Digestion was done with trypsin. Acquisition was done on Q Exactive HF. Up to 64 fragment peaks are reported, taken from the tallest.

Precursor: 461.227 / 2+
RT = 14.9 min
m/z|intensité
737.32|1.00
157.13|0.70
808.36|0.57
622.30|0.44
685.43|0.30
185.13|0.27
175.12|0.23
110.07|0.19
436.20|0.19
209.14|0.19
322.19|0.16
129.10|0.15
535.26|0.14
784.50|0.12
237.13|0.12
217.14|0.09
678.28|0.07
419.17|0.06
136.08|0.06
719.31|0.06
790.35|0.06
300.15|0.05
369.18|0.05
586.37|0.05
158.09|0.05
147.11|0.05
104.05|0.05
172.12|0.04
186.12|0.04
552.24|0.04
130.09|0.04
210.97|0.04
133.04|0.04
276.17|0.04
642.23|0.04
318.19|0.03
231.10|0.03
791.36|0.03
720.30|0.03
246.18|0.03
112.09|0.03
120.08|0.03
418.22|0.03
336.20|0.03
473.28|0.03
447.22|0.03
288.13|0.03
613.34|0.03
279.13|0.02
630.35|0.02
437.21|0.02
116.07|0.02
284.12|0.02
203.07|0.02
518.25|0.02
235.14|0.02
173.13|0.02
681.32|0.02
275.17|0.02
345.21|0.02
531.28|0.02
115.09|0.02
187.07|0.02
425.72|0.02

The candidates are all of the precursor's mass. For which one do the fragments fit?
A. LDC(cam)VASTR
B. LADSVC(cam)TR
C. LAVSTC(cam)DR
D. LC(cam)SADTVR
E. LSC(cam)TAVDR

B, peptide LADSVC(cam)TR. In terms of matched b and y ions, the counts are 3 for A, 9 for B, 4 for C, 2 for D and 2 for E.

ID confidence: 99%
Annotation:
y6+ 737.32
a2+ 157.13
y7+ 808.36
y5+ 622.30
b2+ 185.13
y1+ 175.12
y3+ 436.20
y4+ 535.26
y3-NH3+ 419.17
y6-H2O+ 719.31
y7-H2O+ 790.35
b3+ 300.15
y1-NH3+ 158.09
immonium C(cam) 133.04
y2+ 276.17
y6-NH3+ 720.30
immonium R-NH3 112.09
int DS 203.07
int AD 187.07
Probable second peptide in the scan: HVVLVAQR (2+, m/z 461.29): b2+ 237.13, b3+ 336.20, y4+ 473.28, y5+ 586.37, y6+ 685.43, y7+ 784.50